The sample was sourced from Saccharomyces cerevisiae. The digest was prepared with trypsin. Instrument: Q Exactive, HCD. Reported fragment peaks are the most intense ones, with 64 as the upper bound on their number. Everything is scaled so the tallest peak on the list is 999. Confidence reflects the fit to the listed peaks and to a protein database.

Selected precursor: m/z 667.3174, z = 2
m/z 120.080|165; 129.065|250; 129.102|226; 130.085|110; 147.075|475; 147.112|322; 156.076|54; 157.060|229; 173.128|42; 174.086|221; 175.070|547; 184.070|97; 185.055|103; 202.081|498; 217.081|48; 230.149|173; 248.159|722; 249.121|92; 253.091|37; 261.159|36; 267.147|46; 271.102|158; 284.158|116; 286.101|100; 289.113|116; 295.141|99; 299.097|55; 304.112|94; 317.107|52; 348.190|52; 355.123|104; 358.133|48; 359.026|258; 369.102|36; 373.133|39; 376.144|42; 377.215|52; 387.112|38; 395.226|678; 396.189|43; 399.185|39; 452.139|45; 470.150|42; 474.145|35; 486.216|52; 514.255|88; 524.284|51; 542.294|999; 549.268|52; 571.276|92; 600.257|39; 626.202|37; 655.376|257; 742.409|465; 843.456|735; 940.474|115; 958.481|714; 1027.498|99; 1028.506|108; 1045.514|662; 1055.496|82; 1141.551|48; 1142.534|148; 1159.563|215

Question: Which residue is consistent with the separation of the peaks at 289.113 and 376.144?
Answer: The gap amounts to 87.031; the matching residue is serine (S) at residue mass 87.032.

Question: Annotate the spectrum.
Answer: 147.112 is y1+; 248.159 is y2+; 395.226 is y3+; 542.294 is y4+; 655.376 is y5+; 742.409 is y6+; 843.456 is y7+; 958.481 is y8+; 1045.514 is y9+; 1159.563 is y10+; 175.070 is b2+; 289.113 is b3+; 376.144 is b4+; 129.102 is y1-H2O+; 130.085 is y1-NH3+; 230.149 is y2-H2O+; 377.215 is y3-H2O+; 524.284 is y4-H2O+; 940.474 is y8-H2O+; 1027.498 is y9-H2O+; 514.255 is y9-H2O++; 1141.551 is y10-H2O+; 1142.534 is y10-NH3+; 571.276 is y10-H2O++; 157.060 is b2-H2O+; 271.102 is b3-H2O+; 358.133 is b4-H2O+; 474.145 is b5-NH3+; 147.075 is a2+; 174.086 is int. SN-CO; 184.070 is int. SN-H2O; 202.081 is int. SN; 217.081 is int. DT; 249.121 is int. FT; 261.159 is int. IF; 267.147 is int. FF-CO; 286.101 is int. SDT-H2O; 295.141 is int. FF; 299.097 is int. NSD-H2O; 304.112 is int. SDT; 317.107 is int. NSD; 348.190 is int. SIF; 396.189 is int. FFT; 120.080 is immonium F; 1028.506 is y9-H2O+ iso1

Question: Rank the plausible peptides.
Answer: SSNSDTSIFFTK
How sure: near certain

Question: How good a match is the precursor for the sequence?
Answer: The calculated m/z is 667.3172, so the error is +0.4 ppm.

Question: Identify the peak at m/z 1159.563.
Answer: That peak, m/z 1159.563, is y10+: the last 10 residues (NSDTSIFFTK), charge 1+.

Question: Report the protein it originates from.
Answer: Dolichyl-diphosphooligosaccharide--protein glycosyltransferase subunit 3 (OST3, P48439), residues 99 to 110.

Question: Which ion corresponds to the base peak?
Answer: For m/z 542.294, the assignment is y4+: the last 4 residues (FFTK), charge 1+.